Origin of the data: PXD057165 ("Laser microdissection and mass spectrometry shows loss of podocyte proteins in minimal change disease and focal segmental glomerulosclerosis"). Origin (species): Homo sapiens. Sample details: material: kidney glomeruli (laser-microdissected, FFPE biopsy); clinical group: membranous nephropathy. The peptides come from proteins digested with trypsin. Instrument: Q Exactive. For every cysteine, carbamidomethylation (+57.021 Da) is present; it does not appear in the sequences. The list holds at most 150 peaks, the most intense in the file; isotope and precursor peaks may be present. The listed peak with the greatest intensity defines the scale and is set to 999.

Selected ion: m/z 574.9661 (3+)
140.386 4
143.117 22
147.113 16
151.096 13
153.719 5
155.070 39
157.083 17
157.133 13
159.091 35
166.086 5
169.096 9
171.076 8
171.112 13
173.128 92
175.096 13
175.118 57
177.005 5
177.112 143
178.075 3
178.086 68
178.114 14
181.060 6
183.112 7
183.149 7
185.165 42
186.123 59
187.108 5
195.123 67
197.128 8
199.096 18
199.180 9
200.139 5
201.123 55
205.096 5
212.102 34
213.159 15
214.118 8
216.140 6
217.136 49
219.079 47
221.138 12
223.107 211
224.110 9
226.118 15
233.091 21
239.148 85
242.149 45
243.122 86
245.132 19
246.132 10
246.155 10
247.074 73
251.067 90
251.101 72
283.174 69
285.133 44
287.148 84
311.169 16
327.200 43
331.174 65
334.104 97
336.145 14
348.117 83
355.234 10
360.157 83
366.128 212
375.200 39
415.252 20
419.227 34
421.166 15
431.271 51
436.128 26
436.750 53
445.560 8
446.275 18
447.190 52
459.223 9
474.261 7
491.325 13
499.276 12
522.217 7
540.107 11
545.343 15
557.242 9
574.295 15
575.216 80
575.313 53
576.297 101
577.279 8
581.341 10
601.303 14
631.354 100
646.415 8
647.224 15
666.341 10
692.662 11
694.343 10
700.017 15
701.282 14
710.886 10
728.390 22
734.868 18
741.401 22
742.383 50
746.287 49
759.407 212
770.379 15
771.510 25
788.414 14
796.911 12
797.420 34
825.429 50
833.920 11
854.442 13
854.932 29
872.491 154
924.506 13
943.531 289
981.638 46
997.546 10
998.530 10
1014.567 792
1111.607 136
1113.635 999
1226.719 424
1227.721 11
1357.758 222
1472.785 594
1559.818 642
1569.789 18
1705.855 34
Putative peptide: YSDMIVAAIQAEK(+14.02)NR
Est. probability: 0.85
Alternative assignments: something unlisted (0.15)
PTMs: methylation on K13 | Theoretical neutral mass: 1721.8771 Da | Precursor mass error: -0.3 ppm | Neutral mass: 1721.876 Da
Explained peaks:
mz,ion
175.118,y1
431.271,y3
216.140,y3++
631.354,y5
759.407,y6
872.491,y7
436.750,y7++
943.531,y8
1014.567,y9
1113.635,y10
1226.719,y11
1357.758,y12
1472.785,y13
1559.818,y14
251.101,b2
366.128,b3
741.401,y6-H2O
742.383,y6-NH3
997.546,y9-NH3
499.276,y9-NH3++
233.091,b2-H2O
348.117,b3-H2O
223.107,a2
143.117,int. VA-CO
171.112,int. VA
185.165,int. IV-CO
213.159,int. IV
217.136,int. MI-CO
219.079,int. DM-CO
242.149,int. IQ
245.132,int. MI
247.074,int. DM
334.104,int. SDM
355.234,int. IVAA
360.157,int. DMI
447.190,int. SDMI
459.223,int. DMIV
224.110,a2 isotope
1227.721,y11 isotope